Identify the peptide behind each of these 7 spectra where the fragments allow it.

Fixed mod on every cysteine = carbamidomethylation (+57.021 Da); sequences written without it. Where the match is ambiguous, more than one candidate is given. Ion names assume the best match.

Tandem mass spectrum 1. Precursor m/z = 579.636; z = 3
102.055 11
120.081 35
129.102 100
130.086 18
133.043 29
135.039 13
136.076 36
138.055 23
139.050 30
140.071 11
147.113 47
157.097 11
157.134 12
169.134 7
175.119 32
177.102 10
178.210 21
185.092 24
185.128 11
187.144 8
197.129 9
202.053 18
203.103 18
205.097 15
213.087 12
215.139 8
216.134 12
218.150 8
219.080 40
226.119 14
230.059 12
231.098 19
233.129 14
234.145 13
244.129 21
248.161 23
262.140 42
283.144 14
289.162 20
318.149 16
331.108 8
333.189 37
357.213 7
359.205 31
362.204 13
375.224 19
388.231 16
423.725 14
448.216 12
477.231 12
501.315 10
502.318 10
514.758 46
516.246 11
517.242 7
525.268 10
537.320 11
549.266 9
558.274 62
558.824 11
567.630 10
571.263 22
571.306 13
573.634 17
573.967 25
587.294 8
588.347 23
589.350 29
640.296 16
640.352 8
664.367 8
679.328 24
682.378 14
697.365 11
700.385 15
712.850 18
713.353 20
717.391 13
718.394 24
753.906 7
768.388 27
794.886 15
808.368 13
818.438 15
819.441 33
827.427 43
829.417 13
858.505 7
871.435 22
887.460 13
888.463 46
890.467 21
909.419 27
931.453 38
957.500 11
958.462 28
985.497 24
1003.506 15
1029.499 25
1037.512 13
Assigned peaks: 102.055 a1 | 129.102 y1-H2O | 130.086 y1-NH3 | 147.113 y1 | 203.103 a2 | 213.087 b2-H2O | 231.098 b2 | 248.161 y2 | 362.204 y3 | 477.231 y4 | 571.306 b10-H2O(2+) | 573.634 parent-H2O(3+) | 573.967 parent-H2O(3+) 13C | 679.328 y6 | 682.378 b6-H2O | 697.365 y12(2+) | 700.385 b6 | 753.906 y13(2+) | 808.368 y7 | 909.419 y8 | 1037.512 y9
Top hit: ETLDKIKTETTN[Deamidated]NTK (prob. 90%) or ETLDKIKTETTNN[Deamidated]TK (prob. 5%)
The site of the modification is ambiguous.
Matched intensity: 23%
Cleavages seen: 10 of 14
Order not shown by the fragments: E1-T2, D4-I6

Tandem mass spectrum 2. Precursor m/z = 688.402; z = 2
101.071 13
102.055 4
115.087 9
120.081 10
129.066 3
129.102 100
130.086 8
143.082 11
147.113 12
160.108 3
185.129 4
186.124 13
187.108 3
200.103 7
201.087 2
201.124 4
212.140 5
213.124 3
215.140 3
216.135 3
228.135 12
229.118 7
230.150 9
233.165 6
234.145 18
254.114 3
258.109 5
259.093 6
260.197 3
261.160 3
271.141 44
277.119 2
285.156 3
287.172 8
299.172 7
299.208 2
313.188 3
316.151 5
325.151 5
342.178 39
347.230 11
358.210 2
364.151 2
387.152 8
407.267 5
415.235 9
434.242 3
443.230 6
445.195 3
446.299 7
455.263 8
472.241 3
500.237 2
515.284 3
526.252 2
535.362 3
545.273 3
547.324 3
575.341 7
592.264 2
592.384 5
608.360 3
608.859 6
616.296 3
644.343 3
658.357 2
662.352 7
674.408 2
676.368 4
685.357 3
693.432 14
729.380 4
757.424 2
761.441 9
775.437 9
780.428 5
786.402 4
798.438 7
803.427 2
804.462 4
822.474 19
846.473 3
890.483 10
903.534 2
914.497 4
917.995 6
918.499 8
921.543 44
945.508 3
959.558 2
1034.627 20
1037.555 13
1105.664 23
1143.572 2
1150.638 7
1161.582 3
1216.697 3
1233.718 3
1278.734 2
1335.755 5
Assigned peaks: 102.055 Imm-E | 120.081 Imm-F | 129.102 y1-H2O | 130.086 y1-NH3 | 147.113 y1 | 260.197 y2 | 287.172 internal TGK | 407.267 y3 | 434.242 internal TGKF | 535.362 y4 | 592.384 y5 | 693.432 y6 | 804.462 y7-H2O | 822.474 y7 | 903.534 y8-H2O | 921.543 y8 | 1034.627 y9 | 1105.664 y10 | 1216.697 y11-H2O
Top hit: [Acetyl]-VQ[Deamidated]AIVETGKFLK (prob. 90%)
Matched intensity: 37%
Cleavages seen: 10 of 11
Order not shown by the fragments: V1-Q2

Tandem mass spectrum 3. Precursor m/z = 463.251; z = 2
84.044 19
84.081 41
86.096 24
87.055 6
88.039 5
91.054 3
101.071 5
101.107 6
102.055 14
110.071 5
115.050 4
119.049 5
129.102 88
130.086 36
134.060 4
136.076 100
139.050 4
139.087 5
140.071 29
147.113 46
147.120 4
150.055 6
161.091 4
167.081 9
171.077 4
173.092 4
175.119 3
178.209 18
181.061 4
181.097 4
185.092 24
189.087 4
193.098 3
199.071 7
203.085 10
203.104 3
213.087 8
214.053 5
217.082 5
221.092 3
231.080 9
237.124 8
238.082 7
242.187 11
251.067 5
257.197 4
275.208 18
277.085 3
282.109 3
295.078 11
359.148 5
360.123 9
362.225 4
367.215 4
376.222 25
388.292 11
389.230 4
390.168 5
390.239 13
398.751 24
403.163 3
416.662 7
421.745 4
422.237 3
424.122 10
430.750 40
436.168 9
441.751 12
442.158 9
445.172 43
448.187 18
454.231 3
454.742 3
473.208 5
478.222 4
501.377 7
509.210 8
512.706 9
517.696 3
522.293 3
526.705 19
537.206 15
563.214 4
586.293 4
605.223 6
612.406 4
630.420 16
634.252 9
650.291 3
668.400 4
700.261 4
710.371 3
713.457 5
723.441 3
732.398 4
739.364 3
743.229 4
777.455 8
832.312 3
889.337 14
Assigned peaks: 84.044 Imm-E-H2O | 84.081 Imm-K-NH3 | 86.096 Imm-L/I | 101.107 Imm-K | 102.055 Imm-E | 129.102 y1-H2O | 130.086 y1-NH3 | 147.113 y1 | 231.080 b2-CH4SO | 257.197 y2-H2O | 275.208 y2 | 295.078 b2 | 360.123 b3-CH4SO | 388.292 y3 | 389.230 y6(2+) | 424.122 b3 | 430.750 parent-CH4SO(2+) | 454.231 parent-NH3(2+) | 473.208 b4-CH4SO | 501.377 y4 | 509.210 a4 | 537.206 b4 | 586.293 b5-CH4SO | 612.406 y5-H2O | 630.420 y5 | 650.291 b5 | 713.457 y6-CH4SO | 777.455 y6
Top hit: M[Oxidation]M[Oxidation]EILKK isolated at M+1 (prob. 99%)
Matched intensity: 43%
Cleavages seen: 6 of 6
Order not shown by the fragments: none

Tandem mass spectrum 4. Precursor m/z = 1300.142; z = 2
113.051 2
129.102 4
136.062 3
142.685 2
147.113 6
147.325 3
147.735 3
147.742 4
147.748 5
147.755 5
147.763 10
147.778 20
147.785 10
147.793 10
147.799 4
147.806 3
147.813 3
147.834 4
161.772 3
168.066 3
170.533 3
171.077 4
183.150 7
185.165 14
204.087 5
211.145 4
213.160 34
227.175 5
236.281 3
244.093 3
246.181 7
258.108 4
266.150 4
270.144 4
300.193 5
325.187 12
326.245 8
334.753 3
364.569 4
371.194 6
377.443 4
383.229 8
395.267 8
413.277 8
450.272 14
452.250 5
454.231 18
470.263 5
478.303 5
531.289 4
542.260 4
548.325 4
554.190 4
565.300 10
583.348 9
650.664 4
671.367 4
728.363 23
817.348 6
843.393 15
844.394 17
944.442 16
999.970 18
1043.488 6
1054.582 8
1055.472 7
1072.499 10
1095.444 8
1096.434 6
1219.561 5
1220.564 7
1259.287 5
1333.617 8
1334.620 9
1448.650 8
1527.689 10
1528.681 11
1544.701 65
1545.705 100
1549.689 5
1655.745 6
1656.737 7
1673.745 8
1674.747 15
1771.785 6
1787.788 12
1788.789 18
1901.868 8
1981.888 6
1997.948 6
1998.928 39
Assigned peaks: 129.102 y1-H2O | 147.113 y1 | 183.150 internal PI-CO | 185.165 a2 | 211.145 internal PI | 213.160 b2 | 227.175 internal II | 244.093 internal NE | 246.181 y2 | 325.187 internal PIN | 326.245 b3 | 395.267 b4-H2O | 413.277 b4 | 450.272 y4 | 454.231 internal PINE | 565.300 y5 | 583.348 b6-H2O | 728.363 y6 | 843.393 y7 | 944.442 y8 | 999.970 y17(2+) | 1043.488 y18(2+) | 1054.582 b10 | 1055.472 y9-NH3 | 1072.499 y9 | 1219.561 y10 | 1220.564 y10 13C | 1333.617 y11 | 1334.620 y11 13C | 1448.650 y12 | 1527.689 y13-H2O | 1528.681 y13-NH3 | 1545.705 y13 | 1656.737 y14-H2O | 1674.747 y14 | 1771.785 y15-NH3 | 1788.789 y15 | 1901.868 y16 | 1981.888 y17-NH3 | 1998.928 y17
Top hit: VIISTSPINEPN[Deamidated]NFQTN[Deamidated]YDGFVK (prob. 55%) or VIISTSPINEPNN[Deamidated]FQTN[Deamidated]YDGFVK (prob. 30%)

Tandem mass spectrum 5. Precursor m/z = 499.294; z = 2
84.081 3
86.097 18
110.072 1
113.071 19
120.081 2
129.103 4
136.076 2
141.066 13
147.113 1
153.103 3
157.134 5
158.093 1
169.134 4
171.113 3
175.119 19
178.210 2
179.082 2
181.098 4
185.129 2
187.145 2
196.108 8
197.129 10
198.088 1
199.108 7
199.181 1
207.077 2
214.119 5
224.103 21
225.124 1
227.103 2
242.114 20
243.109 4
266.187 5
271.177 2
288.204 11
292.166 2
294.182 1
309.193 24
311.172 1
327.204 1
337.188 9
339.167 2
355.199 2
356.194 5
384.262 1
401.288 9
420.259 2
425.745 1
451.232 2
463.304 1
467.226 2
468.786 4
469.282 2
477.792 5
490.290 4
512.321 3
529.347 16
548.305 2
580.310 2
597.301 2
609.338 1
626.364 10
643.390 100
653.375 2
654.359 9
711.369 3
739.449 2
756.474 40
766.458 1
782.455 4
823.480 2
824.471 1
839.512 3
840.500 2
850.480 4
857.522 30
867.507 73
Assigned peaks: 86.097 Imm-L/I | 158.093 y1-NH3 | 175.119 y1 | 243.109 internal NQ | 271.177 y2-NH3 | 288.204 y2 | 356.194 internal INQ | 384.262 y3-NH3 | 401.288 y3 | 420.259 y7-H2O(2+) | 469.282 internal INQL | 512.321 y4-NH3 | 529.347 y4 | 626.364 y5-NH3 | 643.390 y5 | 739.449 y6-NH3 | 756.474 y6 | 839.512 y7-H2O | 840.500 y7-NH3 | 857.522 y7
Top hit: [Acetyl]-PTINQLIR isolated at M+1 (prob. 99%)
Matched intensity: 47%
Cleavages seen: 7 of 7
Order not shown by the fragments: none

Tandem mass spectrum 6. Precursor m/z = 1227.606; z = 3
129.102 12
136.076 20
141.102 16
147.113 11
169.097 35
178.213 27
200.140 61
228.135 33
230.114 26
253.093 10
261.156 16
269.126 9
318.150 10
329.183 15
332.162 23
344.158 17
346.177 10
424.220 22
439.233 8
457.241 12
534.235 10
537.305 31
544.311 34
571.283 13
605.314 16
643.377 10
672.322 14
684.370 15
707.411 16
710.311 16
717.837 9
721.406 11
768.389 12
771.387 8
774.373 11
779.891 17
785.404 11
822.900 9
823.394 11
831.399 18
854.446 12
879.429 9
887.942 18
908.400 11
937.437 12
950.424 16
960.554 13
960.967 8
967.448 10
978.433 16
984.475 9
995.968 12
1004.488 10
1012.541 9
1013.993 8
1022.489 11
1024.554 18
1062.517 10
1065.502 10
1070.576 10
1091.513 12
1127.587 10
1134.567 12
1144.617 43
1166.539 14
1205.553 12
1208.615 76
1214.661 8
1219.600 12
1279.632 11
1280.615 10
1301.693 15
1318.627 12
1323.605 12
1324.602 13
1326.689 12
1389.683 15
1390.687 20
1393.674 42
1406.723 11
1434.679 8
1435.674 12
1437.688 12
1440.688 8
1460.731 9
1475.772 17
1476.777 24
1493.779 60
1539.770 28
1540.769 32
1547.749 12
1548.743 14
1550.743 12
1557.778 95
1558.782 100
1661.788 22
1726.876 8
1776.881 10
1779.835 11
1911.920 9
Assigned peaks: 129.102 y1-H2O | 136.076 Imm-Y | 141.102 internal PA-CO | 147.113 y1 | 169.097 internal PA | 200.140 a2 | 228.135 b2 | 230.114 internal TQ | 253.093 internal HD | 261.156 y2 | 269.126 internal PGN | 318.150 internal GLM[Oxidation] | 329.183 b3 | 332.162 internal PAY | 344.158 internal TQN | 424.220 y3 | 439.233 b4-H2O | 457.241 b4 | 534.235 internal PAYW[Oxidation] | 537.305 y4 | 571.283 b5 | 684.370 b6 | 707.411 y6 | 768.389 b7-NH3 | 774.373 b14(2+) | 831.399 b15(2+) | 854.446 y7 | 879.429 b16-NH3(2+) | 887.942 b16(2+) | 960.554 y9-CH4SO | 960.967 b17-NH3(2+) | 1012.541 b9 | 1024.554 y9 | 1062.517 b19(2+) | 1389.683 y11 | 1390.687 y11 13C | 1393.674 b12 | 1460.731 y12 | 1493.779 y13-CH4SO | 1547.749 b14 | 1548.743 b14 13C | 1557.778 y13 | 1558.782 y13 13C | 1661.788 b15
Top hit: NITQNLTNLEHDPGNLYSVPAYW[Oxidation]GLM[Oxidation]GILYNK (prob. 99%)
Matched intensity: 54%
Cleavages seen: 20 of 31
Order not shown by the fragments: N1-I2, T7-L9, E10-D12, P13-G14, Y17-V19, Y22-W23, G24-L25, G27-I28

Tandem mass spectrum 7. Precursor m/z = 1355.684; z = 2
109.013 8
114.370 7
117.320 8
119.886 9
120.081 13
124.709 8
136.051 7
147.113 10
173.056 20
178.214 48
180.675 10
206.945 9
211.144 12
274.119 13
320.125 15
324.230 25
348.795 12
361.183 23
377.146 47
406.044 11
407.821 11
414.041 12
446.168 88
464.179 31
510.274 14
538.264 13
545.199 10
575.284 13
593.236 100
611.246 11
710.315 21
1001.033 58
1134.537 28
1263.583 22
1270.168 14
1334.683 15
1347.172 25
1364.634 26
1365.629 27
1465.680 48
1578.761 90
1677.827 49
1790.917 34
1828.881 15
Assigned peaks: none made
Top hit: unassigned

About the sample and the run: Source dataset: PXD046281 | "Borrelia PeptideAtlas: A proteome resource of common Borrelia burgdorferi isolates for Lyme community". Source organism: Borreliella burgdorferi.